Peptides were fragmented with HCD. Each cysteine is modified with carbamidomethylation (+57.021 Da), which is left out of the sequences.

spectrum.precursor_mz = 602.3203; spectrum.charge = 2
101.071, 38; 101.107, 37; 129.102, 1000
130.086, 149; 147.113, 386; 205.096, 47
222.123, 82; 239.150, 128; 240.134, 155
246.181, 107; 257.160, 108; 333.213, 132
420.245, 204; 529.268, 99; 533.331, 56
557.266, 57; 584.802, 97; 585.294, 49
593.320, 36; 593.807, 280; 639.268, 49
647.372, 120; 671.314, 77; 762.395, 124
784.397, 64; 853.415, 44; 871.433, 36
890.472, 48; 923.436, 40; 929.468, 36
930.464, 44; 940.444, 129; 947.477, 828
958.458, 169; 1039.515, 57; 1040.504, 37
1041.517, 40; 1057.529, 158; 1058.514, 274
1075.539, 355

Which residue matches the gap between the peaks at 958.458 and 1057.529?
The gap comes to 99.071. The residue that fits is valine (V), residue mass 99.068.

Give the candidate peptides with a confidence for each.
KQGQDNLSSVK
Posterior probability: 99%

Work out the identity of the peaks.
129.102 y1-H2O, 947.477 y9, 147.113 y1, 1075.539 y10, 593.807 precursor-NH3^2, 1058.514 y10-NH3, 420.245 y4, 958.458 b9, 1057.529 b10, 240.134 b2-NH3, 130.086 y1-NH3, 333.213 y3, 940.444 b9-H2O, 239.150 b2-H2O, 762.395 y7, 647.372 y6, 257.160 b2, 246.181 y2, 529.268 b10^2, 671.314 b6, 784.397 b7, 1039.515 b10-H2O, 557.266 b5, 533.331 y5, 930.464 a9, 853.415 b8-H2O, 1041.517 b10-NH3 13C, 101.071 Q immonium, 1040.504 b10-NH3, 101.107 a1, 871.433 b8, 929.468 y9-H2O, 593.320 precursor-H2O^2

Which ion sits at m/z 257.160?
m/z 257.160 is identified as b2, representing the first 2 residues (KQ), charge 1+.

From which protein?
Endoplasmic reticulum resident protein 29 (ERP29, P30040), residues 182 to 192.

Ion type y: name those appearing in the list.
y1, y2, y3, y4, y5, y6, y7, y9 and y10.

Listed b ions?
b2, b5, b6, b7, b8, b9 and b10.